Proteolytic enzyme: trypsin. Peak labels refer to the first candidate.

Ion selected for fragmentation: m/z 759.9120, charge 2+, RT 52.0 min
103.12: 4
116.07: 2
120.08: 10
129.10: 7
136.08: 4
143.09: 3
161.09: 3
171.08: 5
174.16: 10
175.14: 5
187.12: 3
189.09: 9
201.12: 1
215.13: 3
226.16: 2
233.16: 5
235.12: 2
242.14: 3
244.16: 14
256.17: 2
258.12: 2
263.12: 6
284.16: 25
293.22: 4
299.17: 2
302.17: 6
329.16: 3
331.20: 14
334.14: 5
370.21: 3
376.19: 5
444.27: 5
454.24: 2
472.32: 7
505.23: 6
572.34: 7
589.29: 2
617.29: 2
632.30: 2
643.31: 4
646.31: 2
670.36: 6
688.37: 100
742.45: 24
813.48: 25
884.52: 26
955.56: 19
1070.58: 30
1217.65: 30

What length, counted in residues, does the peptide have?
15 residues long.

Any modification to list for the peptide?
Nope.

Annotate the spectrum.
  331.20 y3 +SPK
  572.34 y5 +QL
  742.45 y7 +GI
  813.48 y8 +A
  884.52 y9 +A
  955.56 y10 +A
  1070.58 y11 +D
  1217.65 y12 +F
  189.09 b2 +ST
  302.17 b3 +I
  129.10 y1-H2O
  226.16 y2-H2O
  284.16 b3-H2O
  617.29 b6-H2O
  161.09 a2
  201.12 internal-LS
  299.17 internal-GIQ
  334.14 internal-FDA
  370.21 internal-AGIQ
  376.19 internal-IFD
  120.08 F immonium

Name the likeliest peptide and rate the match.
STIFDAAAGIQLSPK (99%)

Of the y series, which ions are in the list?
y3, y5, y7, y8, y9, y10, y11 and y12.

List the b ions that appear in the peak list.
b2 and b3.